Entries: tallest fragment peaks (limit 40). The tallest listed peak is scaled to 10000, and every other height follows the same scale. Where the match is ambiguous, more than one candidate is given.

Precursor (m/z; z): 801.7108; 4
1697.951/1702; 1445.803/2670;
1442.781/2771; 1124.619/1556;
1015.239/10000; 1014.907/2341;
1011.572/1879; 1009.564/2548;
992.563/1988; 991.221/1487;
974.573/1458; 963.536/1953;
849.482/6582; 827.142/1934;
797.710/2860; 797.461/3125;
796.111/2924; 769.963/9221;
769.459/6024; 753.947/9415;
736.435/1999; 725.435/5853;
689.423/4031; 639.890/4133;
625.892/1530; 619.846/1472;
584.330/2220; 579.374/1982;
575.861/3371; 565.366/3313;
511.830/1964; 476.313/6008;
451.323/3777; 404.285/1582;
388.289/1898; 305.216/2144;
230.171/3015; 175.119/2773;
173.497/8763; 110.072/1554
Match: (tmtpro)-VK(tmtpro)DAQQVEPEGQEK(tmtpro)PSPAVVR
Conf.: 0.99
Mods: a TMTpro tag on the N-terminus, a TMTpro tag on K2 and a TMTpro tag on K14
Elemental formula: C122[13C]21H238N32[15N]6O43
Calculated monoisotopic mass: 3202.8132 Da
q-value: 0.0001
Source protein: Protein PRRC2C (Prrc2c, Q3TLH4)
Protein positions: 2080-2100
Measured neutral mass: 3202.814 Da
Order not shown by the fragments: K2-D3, P9-E10, G11-E13, P15-V20
Interpreted peaks:
mz,ion
175.119,y1
305.216,whole tag
404.285,b1
476.313,b3++
511.830,b4++
575.861,b5++
579.374,y8++
639.890,b6++
689.423,b7++
725.435,y7
736.435,y11++
753.947,b8++
797.461,precursor-NH3++++
797.710,precursor-NH3++++ 13C
827.142,b14+++
849.482,y13++
963.536,y15++
1697.951,y13

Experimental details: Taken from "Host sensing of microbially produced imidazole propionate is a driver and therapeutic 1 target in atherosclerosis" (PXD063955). The biological material was derived from Mus musculus. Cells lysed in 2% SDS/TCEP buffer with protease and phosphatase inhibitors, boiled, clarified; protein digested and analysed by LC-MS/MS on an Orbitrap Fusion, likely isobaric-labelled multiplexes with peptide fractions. Protease: trypsin. Instrument: Orbitrap Fusion; fragmentation: HCD.